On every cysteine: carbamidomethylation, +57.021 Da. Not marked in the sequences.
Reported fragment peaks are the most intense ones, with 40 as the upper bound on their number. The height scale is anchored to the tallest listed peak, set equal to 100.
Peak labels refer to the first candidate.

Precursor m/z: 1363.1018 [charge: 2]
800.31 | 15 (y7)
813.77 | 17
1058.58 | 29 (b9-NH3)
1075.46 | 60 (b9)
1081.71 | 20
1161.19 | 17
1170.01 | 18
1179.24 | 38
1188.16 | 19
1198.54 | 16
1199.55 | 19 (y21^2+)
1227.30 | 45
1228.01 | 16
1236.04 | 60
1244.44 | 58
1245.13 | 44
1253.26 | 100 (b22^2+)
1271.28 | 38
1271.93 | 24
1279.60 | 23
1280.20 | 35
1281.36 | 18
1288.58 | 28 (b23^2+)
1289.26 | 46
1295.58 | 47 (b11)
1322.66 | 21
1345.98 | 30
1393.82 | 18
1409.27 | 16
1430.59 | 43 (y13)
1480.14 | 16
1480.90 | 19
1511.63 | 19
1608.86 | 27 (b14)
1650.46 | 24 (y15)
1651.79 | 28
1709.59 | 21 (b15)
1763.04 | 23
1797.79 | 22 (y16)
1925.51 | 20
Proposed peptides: {"VLDKNEDNFGYNAQTSEYGDMIAM": "90%"}
Modifications: none; Chemical formula: C116H173N29O43S2; Theoretical neutral mass: 2724.1683 Da; Mass error: +7.6 ppm; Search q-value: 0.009; Precursor neutral mass: 2724.189 Da

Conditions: Bacteroid proteomes of near isogenic Rhizobium leguminosarum strains were compared between pea nodules (bv. viciae A34) and common bean nodules (bv. phaseoli 4292). Absolute protein abundance was measured with a Hi3 spike-in standard, using three biological replicates each run three times. Experimental condition: material: root nodule bacteroids. The peptides result from digestion with trypsin. Run on LTQ Orbitrap, fragmented with CID. Low-resolution MS/MS; allow 0.5 m/z on fragment masses.